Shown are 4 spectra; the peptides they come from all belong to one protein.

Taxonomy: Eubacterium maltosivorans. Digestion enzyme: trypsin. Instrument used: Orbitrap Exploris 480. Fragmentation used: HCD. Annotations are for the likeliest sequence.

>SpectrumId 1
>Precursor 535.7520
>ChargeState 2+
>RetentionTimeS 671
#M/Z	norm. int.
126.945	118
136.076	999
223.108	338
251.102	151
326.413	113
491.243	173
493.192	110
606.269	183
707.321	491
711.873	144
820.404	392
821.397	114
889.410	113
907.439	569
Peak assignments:
ion	m/z
y4	491.243
y5 +D	606.269
y6 +T	707.321
y7 +L	820.404
y8 +S	907.439
b2 +YS	251.102
a2	223.108
immonium Y	136.076
Leading candidate: YSLTDDQTK
Est. probability: 99%

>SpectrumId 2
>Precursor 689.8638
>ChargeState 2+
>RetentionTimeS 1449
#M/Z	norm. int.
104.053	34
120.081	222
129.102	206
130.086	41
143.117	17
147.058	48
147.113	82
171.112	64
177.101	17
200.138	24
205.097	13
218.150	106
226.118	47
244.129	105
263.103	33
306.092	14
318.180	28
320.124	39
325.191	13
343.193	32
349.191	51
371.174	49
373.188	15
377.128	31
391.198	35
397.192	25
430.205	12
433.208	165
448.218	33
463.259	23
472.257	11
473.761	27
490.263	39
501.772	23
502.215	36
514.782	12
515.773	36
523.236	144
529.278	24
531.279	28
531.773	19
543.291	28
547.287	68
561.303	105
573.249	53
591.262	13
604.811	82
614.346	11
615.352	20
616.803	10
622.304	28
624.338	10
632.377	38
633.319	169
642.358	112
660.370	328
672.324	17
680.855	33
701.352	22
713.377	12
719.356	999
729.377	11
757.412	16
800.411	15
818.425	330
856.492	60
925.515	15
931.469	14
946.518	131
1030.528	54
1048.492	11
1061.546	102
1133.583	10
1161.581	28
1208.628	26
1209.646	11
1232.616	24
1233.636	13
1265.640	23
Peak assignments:
ion	m/z
y1 +K	147.113
y2 +A	218.150
y3 +M	349.191
y4 +C(pam)	523.236
y5 +V	622.304
y6 +P	719.356
y7 +V	818.425
y8 +K	946.518
y8^2+	473.761
y9 +D	1061.546
y9^2+	531.279
y10 +F	1208.628
y10^2+	604.811
y11 +G	1265.640
y11^2+	633.319
b2 +LG	171.112
b3 +F	318.180
b4 +D	433.208
b5 +K	561.303
b6 +V	660.370
b8 +PV	856.492
b9 +C(pam)	1030.528
b9^2+	515.773
b10 +M	1161.581
b11 +A	1232.616
b11^2+	616.803
y1-H2O	129.102
y1-NH3	130.086
y2-H2O	200.138
b5-H2O	543.291
b6-H2O	642.358
a2	143.117
a6	632.377
a10	1133.583
prec-H2O^2+	680.855
internal GF-CO	177.101
internal GF	205.097
internal DK	244.129
internal FD	263.103
internal C(pam)M	306.092
internal GFD	320.124
internal PVC(pam)	371.174
internal C(pam)MA	377.128
internal FDK	391.198
internal GFDK	448.218
internal FDKV	490.263
internal PVC(pam)M	502.215
internal PVC(pam)MA	573.249
immonium M	104.053
immonium F	120.081
Leading candidate: LGFDKVPVC(pam)MAK
Est. probability: 90%

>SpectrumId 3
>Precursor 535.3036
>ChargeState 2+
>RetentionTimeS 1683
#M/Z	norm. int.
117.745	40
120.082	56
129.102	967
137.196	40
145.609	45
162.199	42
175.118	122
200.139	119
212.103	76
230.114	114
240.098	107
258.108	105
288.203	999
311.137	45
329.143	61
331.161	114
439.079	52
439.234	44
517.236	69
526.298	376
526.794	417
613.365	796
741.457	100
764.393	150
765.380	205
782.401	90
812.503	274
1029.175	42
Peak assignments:
ion	m/z
y1 +R	175.118
y2 +I	288.203
y5 +PLD	613.365
y6 +K	741.457
y7 +A	812.503
b2 +QE	258.108
b3 +A	329.143
b7	782.401
b2-H2O	240.098
b3-H2O	311.137
b7-H2O	764.393
b7-NH3	765.380
a2	230.114
prec-H2O^2+	526.298
prec-NH3^2+	526.794
internal AK	200.139
Leading candidate: QEAKPLDIR
Est. probability: 99%

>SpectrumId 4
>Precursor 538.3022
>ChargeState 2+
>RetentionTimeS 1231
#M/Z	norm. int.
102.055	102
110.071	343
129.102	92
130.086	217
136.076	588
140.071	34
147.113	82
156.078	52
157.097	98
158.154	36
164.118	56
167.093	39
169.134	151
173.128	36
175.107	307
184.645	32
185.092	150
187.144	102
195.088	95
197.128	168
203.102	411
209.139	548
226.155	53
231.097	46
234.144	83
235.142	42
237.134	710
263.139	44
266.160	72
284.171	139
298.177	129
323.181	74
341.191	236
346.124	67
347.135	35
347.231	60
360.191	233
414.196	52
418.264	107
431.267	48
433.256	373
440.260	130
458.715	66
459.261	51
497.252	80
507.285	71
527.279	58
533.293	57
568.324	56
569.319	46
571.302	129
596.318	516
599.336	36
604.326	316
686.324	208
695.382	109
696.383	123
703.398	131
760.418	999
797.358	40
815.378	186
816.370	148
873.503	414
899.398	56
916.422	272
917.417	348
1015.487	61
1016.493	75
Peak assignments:
ion	m/z
y1 +K	147.113
y2 +S	234.144
y3 +L	347.231
y4 +A	418.264
y5 +D	533.293
y6 +A	604.326
y7 +V	703.398
y8 +G	760.418
y9 +I	873.503
b2 +TT	203.102
y1-H2O	129.102
y1-NH3	130.086
b2-H2O	185.092
b3-H2O	298.177
a2	175.107
Leading candidate: TTIGVADALSK
Est. probability: 99%

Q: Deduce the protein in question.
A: Formate--tetrahydrofolate ligase (fhs, A0A4P9C900).

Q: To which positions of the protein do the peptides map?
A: QEAKPLDIR (11-19), TTIGVADALSK (75-85), LGFDKVPVCMAK (480-491), YSLTDDQTK (494-502).

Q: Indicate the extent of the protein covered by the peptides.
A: Sequence coverage: 41/559 residues, 7%.